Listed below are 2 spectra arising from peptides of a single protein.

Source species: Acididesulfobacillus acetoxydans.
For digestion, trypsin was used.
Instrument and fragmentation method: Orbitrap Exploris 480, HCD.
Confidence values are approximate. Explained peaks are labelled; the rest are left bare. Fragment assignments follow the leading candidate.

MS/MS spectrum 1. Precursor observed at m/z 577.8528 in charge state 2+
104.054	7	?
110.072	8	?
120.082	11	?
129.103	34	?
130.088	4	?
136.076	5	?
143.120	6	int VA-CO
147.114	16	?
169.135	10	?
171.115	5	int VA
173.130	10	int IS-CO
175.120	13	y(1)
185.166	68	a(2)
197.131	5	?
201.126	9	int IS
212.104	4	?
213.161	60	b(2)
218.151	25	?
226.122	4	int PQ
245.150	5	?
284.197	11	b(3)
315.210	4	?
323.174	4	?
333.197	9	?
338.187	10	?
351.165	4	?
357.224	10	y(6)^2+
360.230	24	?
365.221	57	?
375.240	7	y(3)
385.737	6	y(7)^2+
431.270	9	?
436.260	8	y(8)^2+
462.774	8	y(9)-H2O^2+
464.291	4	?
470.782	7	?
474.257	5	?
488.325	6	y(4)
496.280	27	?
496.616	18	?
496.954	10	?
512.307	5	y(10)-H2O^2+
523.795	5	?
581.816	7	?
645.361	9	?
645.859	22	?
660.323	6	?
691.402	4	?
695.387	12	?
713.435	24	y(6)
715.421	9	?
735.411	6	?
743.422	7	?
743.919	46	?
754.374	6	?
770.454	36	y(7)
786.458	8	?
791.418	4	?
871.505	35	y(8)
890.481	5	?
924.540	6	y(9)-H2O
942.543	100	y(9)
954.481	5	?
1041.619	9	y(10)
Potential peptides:
1) IVATGPQISLR (confidence 99%)

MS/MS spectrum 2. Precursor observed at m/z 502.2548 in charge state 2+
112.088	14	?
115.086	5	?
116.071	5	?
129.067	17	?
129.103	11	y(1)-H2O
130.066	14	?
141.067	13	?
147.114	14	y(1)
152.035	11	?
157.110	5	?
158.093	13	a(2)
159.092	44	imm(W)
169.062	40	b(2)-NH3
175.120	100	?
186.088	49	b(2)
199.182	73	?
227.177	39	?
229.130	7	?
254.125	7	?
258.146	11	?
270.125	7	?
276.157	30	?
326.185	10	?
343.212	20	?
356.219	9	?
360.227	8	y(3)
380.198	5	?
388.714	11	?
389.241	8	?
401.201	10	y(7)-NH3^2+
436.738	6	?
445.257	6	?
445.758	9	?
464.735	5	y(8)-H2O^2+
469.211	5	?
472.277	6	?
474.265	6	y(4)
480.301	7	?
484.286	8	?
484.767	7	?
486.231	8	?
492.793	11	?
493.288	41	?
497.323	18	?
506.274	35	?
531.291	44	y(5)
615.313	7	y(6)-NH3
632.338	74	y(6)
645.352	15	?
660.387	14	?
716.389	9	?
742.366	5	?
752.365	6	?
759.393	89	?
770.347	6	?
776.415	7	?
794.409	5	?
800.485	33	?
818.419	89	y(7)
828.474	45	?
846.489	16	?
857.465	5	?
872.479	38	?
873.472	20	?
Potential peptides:
1) GQWTGNNVK (confidence 99%)
Likely interfering peptide: LLNRYPAR (2+), giving 175.12: y(1); 227.18: b(2); 343.21: y(3); 497.32: b(4); 506.27: y(4); 660.39: b(5); 776.42: y(6); 828.47: b(7)

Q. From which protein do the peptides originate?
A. Antirepressor regulating drug resistance protein (DEACI_0897, A0A8S0Y225).

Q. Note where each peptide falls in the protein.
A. GQWTGNNVK (416-424), IVATGPQISLR (428-438).

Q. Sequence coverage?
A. 3% coverage, from 20 of 690 residues.